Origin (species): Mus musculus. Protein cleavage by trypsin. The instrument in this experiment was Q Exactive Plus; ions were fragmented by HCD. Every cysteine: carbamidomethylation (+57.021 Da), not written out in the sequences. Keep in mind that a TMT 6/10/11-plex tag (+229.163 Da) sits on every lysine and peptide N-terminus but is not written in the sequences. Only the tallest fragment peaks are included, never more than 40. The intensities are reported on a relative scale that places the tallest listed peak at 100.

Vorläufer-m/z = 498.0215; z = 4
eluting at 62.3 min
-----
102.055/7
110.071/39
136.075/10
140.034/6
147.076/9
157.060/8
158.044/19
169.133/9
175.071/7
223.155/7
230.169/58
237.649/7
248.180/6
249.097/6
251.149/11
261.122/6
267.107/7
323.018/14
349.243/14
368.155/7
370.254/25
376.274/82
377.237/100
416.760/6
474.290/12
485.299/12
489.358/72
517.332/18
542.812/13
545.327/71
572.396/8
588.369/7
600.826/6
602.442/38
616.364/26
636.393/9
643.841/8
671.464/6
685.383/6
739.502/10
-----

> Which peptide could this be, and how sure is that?
FPAASSDN[+0.9840]TEHLIK
Conf.: very high

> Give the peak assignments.
376.274 is y1, 489.358 is y2, 602.442 is y3, 739.502 is y4, 370.254 is y4(2+), 485.299 is y6(2+), 542.812 is y7(2+), 643.841 is y9(2+), 377.237 is b1, 474.290 is b2, 545.327 is b3, 616.364 is b4, 685.383 is b5-18, 349.243 is a1, 517.332 is a3, 588.369 is a4, 147.076 is SS-28 internal, 157.060 is SS-18 internal, 175.071 is SS internal, 223.155 is HL-28 internal, 249.097 is EH-18 internal, 251.149 is HL internal, 267.107 is EH internal, 368.155 is TEH internal, 102.055 is imm. E, 110.071 is imm. H, 230.169 is intact tag

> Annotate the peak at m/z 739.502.
The ion observed at m/z 739.502 is y4. It represents the last 4 residues (HLIK), charge 1+.

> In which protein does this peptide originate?
Phosphatidylinositol 3-kinase regulatory subunit alpha (Pik3r1, P26450), residues 275 to 288.

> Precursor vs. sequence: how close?
The theoretical m/z is 498.0228, which gives an error of -2.6 ppm.